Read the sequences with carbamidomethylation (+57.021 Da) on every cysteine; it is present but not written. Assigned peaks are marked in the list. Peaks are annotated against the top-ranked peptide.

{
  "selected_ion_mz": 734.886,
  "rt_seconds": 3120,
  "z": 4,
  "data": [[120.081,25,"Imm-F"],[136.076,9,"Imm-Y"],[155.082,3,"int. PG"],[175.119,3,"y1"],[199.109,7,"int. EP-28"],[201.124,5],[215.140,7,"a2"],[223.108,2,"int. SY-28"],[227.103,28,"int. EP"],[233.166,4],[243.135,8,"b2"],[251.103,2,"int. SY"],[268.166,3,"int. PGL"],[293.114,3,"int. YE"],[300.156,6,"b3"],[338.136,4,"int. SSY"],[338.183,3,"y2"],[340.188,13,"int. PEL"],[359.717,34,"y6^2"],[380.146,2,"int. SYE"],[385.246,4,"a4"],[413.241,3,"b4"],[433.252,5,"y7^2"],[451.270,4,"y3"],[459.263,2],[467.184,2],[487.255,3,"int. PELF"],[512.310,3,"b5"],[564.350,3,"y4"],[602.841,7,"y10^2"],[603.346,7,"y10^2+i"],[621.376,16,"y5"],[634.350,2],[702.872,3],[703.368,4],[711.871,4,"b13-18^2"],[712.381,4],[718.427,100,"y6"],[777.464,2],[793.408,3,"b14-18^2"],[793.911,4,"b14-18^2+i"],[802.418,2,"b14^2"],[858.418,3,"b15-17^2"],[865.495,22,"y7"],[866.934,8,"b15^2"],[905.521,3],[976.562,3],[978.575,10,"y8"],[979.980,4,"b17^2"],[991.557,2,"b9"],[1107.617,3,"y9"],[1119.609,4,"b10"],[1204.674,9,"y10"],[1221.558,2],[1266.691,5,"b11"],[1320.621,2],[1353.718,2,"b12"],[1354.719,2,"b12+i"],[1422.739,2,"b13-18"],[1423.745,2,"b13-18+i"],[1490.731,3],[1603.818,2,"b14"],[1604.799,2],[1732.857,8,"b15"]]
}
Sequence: LEGLVLTHQQFSSYEPELFPGLIYR
Probability correct: 0.99
Molecular formula: C138H206N32O39; Calculated monoisotopic mass: 2935.5120 Da; Explained intensity: 91%; Measured neutral mass: 2935.515 Da

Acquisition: The sample was sourced from Homo sapiens. Protein cleavage by trypsin. Precursor fragmentation: HCD.